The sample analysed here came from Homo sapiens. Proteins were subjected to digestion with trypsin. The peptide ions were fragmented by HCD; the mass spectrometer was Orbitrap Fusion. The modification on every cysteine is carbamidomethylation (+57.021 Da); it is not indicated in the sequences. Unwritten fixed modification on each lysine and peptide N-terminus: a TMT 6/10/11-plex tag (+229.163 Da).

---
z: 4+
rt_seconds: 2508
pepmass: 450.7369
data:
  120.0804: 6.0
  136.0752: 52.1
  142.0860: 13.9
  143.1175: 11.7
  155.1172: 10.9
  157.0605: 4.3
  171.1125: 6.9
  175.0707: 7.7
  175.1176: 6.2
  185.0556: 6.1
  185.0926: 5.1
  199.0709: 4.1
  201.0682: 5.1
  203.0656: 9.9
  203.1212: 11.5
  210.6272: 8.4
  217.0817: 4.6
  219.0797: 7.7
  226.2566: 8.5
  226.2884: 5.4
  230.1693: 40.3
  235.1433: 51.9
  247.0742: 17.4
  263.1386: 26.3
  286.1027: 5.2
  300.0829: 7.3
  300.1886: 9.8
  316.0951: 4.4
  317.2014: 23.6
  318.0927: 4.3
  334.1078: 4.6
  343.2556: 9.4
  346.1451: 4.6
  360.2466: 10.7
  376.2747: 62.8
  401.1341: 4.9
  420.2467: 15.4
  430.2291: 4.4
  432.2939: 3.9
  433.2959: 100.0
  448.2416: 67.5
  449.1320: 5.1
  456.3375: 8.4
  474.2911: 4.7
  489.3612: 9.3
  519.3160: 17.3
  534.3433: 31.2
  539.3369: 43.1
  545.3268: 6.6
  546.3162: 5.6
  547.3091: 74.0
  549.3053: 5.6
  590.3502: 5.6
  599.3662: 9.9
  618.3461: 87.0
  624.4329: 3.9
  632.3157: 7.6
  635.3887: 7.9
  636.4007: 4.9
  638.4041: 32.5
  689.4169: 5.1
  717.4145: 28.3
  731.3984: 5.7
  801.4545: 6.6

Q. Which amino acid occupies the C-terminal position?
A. K, lysine.

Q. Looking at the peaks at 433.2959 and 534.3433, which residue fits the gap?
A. It works out to 101.0474, which fits threonine (T) (residue mass 101.0477).

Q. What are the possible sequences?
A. SMVAVMDSDTTGK - 0.99

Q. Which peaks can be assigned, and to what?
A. 143.1175 = VA-CO internal | 171.1125 = VA internal | 175.0707 = DS-CO internal | 185.0556 = DS-H2O internal | 199.0709 = DT-H2O internal | 203.0656 = DS internal | 217.0817 = DT internal | 219.0797 = MD-CO internal | 230.1693 = whole tag | 247.0742 = MD internal | 300.0829 = DSD-H2O internal | 316.0951 = MDS-H2O internal | 317.2014 = b1+ | 318.0927 = DSD internal | 334.1078 = MDS internal | 346.1451 = VMD internal | 376.2747 = y1+ | 420.2467 = a2+ | 430.2291 = b2-H2O+ | 433.2959 = y2+ | 448.2416 = b2+ | 449.1320 = MDSD internal | 519.3160 = a3+ | 534.3433 = y3+ | 547.3091 = b3+ | 590.3502 = a4+ | 618.3461 = b4+ | 635.3887 = y4+ | 689.4169 = a5+ | 717.4145 = b5+